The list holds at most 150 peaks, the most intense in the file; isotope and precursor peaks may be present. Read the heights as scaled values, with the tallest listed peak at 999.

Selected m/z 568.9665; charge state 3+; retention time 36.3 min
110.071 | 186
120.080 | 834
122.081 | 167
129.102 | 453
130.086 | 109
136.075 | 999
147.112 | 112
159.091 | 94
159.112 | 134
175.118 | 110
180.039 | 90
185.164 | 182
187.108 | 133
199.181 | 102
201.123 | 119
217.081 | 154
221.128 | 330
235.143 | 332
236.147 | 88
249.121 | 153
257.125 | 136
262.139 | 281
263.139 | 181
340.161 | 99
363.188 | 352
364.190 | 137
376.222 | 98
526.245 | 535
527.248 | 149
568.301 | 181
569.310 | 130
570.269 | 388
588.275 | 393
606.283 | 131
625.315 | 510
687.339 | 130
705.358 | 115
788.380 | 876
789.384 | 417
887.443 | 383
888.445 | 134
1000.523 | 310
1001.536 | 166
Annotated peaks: 136.075 imm. Y | 788.380 y6+ | 120.080 imm. F | 526.245 y4+ | 625.315 y5+ | 129.102 y1-H2O+ | 789.384 y6+ isotope | 588.275 b6-H2O+ | 887.443 y7+ | 363.188 y3+ | 235.143 int. VY-CO | 221.128 a2+ | 1000.523 y8+ | 262.139 y2+ | 263.139 int. VY | 217.081 int. TD | 249.121 b2+ | 527.248 int. YVYT | 364.190 y3+ isotope | 257.125 int. AGQ | 888.445 y7+ isotope | 606.283 b6+ | 687.339 b7-H2O+ | 201.123 int. TV | 705.358 b7+ | 147.112 y1+ | 130.086 y1-NH3+ | 376.222 int. LVY | 236.147 int. VY-CO isotope
Possible identities:
* FTAGQTVLVYVYTDK 0.99
Mods: none | Backbone bonds with an ion: 10 of 14 | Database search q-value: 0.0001 | Protein: S1 motif domain-containing protein (VC_1503, Q9KRY0) | Position in protein: 129-143 | Residues whose order the peaks leave open: F1-T2, A3-T6

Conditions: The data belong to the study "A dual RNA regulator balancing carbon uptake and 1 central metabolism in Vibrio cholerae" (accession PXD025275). Sample source (organism): Vibrio cholerae O1 biovar El Tor str. N16961. Co-immunoprecipitation proteomics to identify proteins binding the small protein VcdP in Vibrio cholerae. Wild-type cells carrying an empty vector control or a SPA-tagged VcdP over-expression plasmid were pulled down with anti-FLAG antibody, in three replicates each. Conditions of this sample: material: cell lysate immunoprecipitate; genotype: wild type with SPA-tagged vcdP over-expression plasmid; treatment: anti-FLAG pull-down; medium: LB; time: mid-log phase. Protein cleavage by trypsin. Instrument: Q Exactive Plus; fragmentation: HCD.